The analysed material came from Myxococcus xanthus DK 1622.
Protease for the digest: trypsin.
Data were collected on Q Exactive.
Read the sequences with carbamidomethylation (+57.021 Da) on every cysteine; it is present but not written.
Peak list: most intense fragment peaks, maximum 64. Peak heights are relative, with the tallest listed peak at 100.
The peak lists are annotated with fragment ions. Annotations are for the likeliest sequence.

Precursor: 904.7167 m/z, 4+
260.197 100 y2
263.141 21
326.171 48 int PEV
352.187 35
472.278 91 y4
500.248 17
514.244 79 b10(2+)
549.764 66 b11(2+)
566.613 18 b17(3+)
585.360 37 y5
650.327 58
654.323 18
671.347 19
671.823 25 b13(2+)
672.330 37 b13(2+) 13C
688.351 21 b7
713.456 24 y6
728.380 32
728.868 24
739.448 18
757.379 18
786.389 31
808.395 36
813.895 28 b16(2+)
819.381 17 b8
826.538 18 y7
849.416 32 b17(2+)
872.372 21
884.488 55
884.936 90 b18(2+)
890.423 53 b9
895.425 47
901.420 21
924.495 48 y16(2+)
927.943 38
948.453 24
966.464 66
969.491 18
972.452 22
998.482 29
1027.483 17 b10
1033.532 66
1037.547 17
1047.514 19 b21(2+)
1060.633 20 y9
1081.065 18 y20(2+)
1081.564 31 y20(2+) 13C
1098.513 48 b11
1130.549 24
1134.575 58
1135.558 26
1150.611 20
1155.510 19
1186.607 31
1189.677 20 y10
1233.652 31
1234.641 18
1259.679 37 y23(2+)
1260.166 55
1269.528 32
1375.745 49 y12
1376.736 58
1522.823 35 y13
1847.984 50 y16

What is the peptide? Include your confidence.
* KCASVAAMAHAPFIGNAAPEVFGEESFLKLPDLK	0.99

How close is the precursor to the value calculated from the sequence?
The m/z calculates to 904.7139, so the error is +3.1 ppm.

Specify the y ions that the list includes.
y2, y4, y5, y6, y7, y9, y10, y12, y13, y16, y20 and y23.